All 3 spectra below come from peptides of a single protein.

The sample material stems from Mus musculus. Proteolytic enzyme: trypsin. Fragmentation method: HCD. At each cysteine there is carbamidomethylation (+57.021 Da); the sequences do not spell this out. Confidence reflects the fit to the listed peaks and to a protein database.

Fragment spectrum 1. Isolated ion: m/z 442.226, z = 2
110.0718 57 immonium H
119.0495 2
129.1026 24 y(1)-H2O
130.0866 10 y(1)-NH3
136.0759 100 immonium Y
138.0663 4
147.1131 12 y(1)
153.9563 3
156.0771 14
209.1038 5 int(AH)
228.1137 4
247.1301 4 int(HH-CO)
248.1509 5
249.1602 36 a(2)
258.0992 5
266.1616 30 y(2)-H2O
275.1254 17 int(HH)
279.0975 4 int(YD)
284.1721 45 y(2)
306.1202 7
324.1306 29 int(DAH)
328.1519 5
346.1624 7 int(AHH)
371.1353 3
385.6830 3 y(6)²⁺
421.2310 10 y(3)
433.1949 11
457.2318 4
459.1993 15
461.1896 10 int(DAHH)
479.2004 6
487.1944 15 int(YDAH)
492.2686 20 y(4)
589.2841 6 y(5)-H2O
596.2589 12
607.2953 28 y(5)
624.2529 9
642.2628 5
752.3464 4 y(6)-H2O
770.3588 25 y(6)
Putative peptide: IYDAHHK
Confidence: high, 99%
Not ruled out: nothing close

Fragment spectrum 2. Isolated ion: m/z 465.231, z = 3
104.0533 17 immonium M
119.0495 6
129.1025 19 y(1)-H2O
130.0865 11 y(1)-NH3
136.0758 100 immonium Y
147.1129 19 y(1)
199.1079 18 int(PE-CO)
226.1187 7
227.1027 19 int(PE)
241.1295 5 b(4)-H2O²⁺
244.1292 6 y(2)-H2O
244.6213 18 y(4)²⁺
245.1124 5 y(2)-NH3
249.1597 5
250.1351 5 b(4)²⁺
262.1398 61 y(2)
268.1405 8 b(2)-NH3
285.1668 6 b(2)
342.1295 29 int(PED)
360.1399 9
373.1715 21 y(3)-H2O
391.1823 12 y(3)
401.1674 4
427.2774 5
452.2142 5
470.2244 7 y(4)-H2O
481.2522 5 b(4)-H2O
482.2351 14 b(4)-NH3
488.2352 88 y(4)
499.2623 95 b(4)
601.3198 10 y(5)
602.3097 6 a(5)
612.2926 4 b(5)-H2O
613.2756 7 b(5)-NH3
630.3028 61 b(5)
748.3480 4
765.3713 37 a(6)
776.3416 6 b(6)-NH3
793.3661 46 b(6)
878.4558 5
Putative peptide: QRVDMYLPEDK
Confidence: high, 99%
Not ruled out: nothing close

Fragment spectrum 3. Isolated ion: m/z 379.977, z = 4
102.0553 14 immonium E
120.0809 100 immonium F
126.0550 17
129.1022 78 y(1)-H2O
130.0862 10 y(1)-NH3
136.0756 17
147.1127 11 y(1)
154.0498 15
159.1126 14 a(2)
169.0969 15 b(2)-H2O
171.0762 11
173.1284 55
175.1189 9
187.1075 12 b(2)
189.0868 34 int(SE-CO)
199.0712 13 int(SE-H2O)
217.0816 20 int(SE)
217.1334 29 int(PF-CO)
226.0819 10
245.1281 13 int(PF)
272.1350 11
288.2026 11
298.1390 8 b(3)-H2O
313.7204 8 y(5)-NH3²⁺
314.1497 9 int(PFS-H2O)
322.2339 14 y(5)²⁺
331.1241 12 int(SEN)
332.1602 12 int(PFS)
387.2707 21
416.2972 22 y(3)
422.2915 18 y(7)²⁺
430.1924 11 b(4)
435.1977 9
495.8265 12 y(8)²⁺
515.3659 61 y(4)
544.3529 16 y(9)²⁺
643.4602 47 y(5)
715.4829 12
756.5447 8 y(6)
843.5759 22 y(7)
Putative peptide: VSENPFSIKVIRK
Confidence: high, 99%
Not ruled out: nothing close

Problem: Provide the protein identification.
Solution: Sucrase-isomaltase, intestinal (Sis, F8VQM5).